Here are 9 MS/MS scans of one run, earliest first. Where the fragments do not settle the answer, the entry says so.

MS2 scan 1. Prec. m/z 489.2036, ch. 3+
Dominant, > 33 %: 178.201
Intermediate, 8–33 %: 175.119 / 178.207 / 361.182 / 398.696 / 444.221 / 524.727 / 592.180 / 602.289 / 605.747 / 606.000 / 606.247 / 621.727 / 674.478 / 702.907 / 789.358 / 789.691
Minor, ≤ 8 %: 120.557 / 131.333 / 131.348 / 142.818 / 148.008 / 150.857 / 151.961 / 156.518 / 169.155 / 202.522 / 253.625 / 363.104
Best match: none found

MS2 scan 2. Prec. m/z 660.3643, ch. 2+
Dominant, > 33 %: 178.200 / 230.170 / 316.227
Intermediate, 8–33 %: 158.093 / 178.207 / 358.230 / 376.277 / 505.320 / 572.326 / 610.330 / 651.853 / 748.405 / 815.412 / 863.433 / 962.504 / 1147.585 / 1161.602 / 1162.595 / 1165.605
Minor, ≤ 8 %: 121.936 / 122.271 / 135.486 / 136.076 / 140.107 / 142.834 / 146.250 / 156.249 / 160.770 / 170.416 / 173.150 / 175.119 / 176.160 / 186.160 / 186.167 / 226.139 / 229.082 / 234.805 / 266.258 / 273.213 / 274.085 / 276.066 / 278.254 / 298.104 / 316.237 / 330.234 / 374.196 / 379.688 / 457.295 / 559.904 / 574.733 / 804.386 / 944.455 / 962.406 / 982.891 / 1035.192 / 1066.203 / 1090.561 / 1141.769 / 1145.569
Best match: (tmt)-QVDNEEK(tmt)
Reliability: 55%
Fragment annotation: y1 at 376.277; y2 at 505.320; y4 at 748.405; y5 at 863.433; y6 at 962.504; b1 at 358.230; b2 at 457.295; b3 at 572.326; b5 at 815.412; b6 at 944.455; a1 at 330.234; parent-NH3²⁺ at 651.853; intact tag at 230.170

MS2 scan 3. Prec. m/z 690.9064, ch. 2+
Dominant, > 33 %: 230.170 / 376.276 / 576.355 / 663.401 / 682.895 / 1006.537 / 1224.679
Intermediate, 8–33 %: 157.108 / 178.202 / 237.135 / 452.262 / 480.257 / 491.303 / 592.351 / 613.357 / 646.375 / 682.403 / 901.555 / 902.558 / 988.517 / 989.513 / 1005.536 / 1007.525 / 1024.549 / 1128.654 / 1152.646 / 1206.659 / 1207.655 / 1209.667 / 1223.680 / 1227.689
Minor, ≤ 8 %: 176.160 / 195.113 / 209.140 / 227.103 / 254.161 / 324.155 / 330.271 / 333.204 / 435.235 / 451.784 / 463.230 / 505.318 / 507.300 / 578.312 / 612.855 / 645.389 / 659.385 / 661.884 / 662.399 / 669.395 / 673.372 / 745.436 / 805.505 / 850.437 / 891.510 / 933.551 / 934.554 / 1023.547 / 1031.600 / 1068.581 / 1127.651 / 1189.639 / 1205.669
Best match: no reliable match

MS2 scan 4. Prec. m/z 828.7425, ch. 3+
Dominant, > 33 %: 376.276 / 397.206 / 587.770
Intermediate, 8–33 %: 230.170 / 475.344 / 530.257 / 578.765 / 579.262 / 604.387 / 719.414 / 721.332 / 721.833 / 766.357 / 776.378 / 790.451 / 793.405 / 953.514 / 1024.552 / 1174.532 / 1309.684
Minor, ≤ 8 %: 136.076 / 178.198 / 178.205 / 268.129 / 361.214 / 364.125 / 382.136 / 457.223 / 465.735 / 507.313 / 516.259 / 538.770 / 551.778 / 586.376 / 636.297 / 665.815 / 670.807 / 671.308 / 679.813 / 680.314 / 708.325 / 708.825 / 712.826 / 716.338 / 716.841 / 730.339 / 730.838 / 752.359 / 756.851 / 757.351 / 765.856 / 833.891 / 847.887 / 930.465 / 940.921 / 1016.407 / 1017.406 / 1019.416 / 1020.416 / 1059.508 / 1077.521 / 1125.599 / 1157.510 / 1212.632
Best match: unidentified
Some peaks fit a peptide that may have been co-isolated: (tmt)-YREDHEDPSTAYADEVK(tmt), 3+, precursor 828.41. Ions: y1 at 376.276; y2 at 475.344; y3 at 604.387; y4 at 719.414; y5 at 790.451; b4 at 793.405; b5 at 930.465; y6 at 953.514; y7 at 1024.552; b6 at 1059.508; y8 at 1125.599; b7 at 1174.532; y9 at 1212.632; y10 at 1309.684

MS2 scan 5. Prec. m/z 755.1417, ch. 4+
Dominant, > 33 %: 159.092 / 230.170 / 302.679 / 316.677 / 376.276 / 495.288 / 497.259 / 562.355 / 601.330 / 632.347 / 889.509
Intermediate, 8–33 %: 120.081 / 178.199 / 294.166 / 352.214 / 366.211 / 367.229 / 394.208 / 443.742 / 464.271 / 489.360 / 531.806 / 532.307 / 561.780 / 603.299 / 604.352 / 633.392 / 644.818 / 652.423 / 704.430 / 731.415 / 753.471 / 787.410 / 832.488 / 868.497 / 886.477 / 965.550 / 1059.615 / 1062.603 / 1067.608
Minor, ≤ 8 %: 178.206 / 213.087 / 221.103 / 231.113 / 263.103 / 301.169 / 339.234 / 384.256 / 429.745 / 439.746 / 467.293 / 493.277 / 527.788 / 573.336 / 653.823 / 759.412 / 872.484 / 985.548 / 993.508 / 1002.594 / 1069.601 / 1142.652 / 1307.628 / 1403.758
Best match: unidentified

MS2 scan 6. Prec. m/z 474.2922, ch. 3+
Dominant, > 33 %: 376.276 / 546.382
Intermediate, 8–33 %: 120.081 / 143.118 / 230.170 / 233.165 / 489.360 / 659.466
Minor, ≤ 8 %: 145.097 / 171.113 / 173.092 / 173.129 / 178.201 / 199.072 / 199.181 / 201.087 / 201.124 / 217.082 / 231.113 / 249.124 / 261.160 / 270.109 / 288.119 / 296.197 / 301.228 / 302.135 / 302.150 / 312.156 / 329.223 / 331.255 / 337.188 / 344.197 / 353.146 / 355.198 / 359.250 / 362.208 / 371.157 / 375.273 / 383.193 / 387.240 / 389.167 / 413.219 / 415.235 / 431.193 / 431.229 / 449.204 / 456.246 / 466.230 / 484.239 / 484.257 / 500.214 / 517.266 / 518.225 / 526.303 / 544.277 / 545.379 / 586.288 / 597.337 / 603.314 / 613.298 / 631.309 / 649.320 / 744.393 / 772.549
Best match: not identified

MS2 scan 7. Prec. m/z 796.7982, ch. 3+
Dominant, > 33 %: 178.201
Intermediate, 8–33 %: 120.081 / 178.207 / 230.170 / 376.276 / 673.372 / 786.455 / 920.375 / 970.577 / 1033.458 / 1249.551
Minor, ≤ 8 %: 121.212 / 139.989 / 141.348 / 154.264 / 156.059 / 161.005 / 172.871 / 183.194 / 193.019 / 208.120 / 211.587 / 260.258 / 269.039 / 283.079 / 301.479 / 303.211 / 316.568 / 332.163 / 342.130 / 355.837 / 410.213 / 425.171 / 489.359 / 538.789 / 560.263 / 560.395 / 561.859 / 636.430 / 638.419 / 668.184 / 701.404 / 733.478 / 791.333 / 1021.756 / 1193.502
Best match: unidentified

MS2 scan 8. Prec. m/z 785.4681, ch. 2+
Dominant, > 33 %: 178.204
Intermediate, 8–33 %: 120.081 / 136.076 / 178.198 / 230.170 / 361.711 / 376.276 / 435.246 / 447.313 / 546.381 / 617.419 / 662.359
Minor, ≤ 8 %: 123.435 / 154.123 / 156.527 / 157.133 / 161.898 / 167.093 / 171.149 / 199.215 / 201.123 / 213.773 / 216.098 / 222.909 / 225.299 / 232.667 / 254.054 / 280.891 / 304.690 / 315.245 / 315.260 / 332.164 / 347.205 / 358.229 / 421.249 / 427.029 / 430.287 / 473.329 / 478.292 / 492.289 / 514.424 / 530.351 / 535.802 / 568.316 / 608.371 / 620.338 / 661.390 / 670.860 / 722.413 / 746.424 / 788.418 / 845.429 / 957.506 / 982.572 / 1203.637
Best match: unknown

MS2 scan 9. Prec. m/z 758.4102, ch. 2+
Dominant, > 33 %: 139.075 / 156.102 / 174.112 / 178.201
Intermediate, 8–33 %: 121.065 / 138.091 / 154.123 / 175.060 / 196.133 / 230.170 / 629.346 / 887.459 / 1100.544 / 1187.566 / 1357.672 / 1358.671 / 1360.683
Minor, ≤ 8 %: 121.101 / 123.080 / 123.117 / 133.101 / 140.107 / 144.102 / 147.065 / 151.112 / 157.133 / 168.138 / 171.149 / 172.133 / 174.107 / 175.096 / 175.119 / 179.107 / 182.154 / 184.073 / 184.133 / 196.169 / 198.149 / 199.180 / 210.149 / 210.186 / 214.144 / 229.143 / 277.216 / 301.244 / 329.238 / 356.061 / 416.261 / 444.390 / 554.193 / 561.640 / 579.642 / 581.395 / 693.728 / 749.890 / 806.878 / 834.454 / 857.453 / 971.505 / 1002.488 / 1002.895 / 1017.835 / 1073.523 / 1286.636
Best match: no peptide assigned
Some peaks fit a peptide that may have been co-isolated: (tmt)-VNADEVGGEALGR, 2+, precursor 758.40. Ions: y1 at 175.119; y4 at 416.261; b4 at 629.346; b6 at 857.453; y9 at 887.459; b8 at 971.505; y10 at 1002.488; y11 at 1073.523; b9 at 1100.544; y12 at 1187.566

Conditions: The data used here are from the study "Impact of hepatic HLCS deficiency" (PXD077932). Sample source (organism): Mus musculus. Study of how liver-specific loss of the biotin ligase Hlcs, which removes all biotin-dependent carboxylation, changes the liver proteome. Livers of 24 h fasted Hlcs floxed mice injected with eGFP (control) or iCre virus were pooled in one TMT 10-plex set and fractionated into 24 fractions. Recorded for this sample: run type: fraction series; material: liver; genotype: Hlcs floxed; time: 24 h fasted; tmt mix: eGFP-injected control and iCre-injected Hlcs liver knockout; fraction: 10. The peptides result from digestion with trypsin. Instrument: Orbitrap Fusion Lumos, HCD.